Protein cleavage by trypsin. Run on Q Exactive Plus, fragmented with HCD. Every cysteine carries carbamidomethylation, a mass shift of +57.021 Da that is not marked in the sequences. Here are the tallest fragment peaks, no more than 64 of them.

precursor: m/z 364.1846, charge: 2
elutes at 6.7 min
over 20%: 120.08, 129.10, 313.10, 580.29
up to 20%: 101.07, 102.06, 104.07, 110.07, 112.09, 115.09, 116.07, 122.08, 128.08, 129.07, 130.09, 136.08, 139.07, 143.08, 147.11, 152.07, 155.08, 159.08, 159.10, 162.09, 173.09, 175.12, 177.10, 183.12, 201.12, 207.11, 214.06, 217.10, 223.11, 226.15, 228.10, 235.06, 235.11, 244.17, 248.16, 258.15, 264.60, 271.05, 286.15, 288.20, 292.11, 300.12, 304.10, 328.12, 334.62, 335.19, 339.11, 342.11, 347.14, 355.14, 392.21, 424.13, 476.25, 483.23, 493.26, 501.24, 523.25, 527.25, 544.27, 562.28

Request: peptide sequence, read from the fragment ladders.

The 2+ precursor ion, m/z 364.1846, has neutral mass 726.355 Da.

y series from the C-terminal end, starting value H2O + H+ (19.018):
y1 147.11: +128.09 = K
y2 248.16: +101.05 = T
y3 335.19: +87.03 = S
y4 392.21: +57.02 = G
y5 493.26: +101.05 = T
y6 580.29: +87.03 = S
The last y ion falls 147.07 short of MH+, which corresponds to F

FSTGSTK is the matched peptide, and its calculated mass is 726.355 Da.

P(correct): 0.99
Matched peaks:
120.08,imm F
129.10,y1-18
130.09,y1-17
147.11,y1
159.08,internal TG
207.11,a2
217.10,b2-18
235.11,b2
248.16,y2
335.19,y3
392.21,y4
493.26,y5
562.28,y6-18
580.29,y6